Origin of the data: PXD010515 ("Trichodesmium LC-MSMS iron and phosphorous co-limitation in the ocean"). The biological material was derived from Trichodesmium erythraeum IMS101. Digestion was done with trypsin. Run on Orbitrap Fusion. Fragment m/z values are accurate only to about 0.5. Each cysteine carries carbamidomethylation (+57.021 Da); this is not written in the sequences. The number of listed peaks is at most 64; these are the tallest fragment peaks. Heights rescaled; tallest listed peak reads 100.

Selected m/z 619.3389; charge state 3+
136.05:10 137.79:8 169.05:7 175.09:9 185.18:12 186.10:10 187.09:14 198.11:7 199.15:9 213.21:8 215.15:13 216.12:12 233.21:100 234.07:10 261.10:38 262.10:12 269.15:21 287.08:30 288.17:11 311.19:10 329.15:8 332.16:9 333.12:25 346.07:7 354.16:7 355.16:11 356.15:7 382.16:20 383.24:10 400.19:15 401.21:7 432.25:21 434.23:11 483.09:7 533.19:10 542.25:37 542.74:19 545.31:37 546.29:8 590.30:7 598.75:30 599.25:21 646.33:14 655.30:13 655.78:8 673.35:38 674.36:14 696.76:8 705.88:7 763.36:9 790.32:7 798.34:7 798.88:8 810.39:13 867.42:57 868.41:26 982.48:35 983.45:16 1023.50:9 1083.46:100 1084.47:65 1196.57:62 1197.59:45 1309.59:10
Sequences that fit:
  FLANTIITDGHQLVASR, probability 0.99
Formula: C82H134N24O25
Calculated monoisotopic mass: 1854.9952 Da
Mass error: -0.2 ppm
Share of listed intensity explained: 69%
Bonds covered: 15 of 16
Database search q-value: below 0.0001
Protein: Glutamine amidotransferase type-2 domain-containing protein (Tery_2254, Q112U1)
Residues: 189-205
Precursor neutral mass: 1854.995 Da
Order not shown by the fragments: F1-L2
What each peak is: 175.09: y1; 233.21: a2; 261.10: b2; 262.10: y2; 332.16: b3; 333.12: y3; 432.25: y4; 434.23: y8 2+; 542.25: y10 2+; 545.31: y5; 546.29: y5 isotope; 598.75: y11 2+; 646.33: y12-H2O 2+; 655.78: y12 2+; 673.35: y6; 674.36: y6 isotope; 705.88: y13 2+; 763.36: y14 2+; 798.88: y15 2+; 810.39: y7; 867.42: y8; 868.41: y8 isotope; 982.48: y9; 983.45: y9 isotope; 1083.46: y10; 1084.47: y10 isotope; 1196.57: y11; 1197.59: y11 isotope; 1309.59: y12